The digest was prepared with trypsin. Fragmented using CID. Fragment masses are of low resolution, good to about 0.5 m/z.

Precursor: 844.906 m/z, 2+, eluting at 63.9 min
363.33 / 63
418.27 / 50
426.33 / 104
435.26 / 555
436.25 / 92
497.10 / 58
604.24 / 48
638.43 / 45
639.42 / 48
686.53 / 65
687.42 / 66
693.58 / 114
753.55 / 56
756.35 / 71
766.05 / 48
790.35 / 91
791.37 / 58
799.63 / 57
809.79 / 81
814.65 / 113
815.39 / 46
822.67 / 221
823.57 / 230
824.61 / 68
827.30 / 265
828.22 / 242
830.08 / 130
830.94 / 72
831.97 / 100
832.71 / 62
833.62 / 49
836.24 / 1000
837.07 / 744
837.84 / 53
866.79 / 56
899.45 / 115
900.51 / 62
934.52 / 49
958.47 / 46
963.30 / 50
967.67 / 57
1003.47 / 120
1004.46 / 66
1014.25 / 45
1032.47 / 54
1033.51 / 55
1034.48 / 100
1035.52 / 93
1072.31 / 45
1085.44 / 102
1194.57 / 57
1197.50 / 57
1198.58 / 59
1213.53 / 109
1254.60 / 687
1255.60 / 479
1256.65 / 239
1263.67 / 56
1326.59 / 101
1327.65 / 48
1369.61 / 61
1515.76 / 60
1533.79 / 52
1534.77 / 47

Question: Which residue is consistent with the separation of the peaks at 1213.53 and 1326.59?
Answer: For a gap of 113.06, the match is leucine or isoleucine (L/I), with residue mass 113.08.

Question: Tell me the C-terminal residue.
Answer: The residue is arginine (R).

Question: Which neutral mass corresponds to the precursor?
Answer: 1687.797 Da, obtained as 2 × (m/z − 1.00728).

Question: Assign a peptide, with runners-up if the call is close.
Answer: RYDGYTSC(cam)PLITSR [99%]

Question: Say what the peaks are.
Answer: 836.24 -> precursor-18^2 | 1254.60 -> y11 | 435.26 -> b3 | 1255.60 -> y11 isotope | 1003.47 -> b8 | 1213.53 -> b10 | 1326.59 -> b11 | 1034.48 -> y9 | 436.25 -> b3 isotope | 756.35 -> b6 | 1004.46 -> b8 isotope | 686.53 -> y6 | 363.33 -> y3 | 1369.61 -> y12 | 1515.76 -> y13-17 | 1197.50 -> y10 | 418.27 -> b3-17 | 1327.65 -> b11 isotope | 815.39 -> a7

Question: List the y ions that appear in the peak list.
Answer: y3, y6, y9, y10, y11 and y12.

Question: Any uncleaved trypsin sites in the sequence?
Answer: 1; cleavage was missed after R1.

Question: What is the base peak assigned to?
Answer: Peak at m/z 836.24, assigned precursor-18^2: the whole peptide after loss of water.

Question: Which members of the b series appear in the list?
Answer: b3, b6, b8, b10 and b11.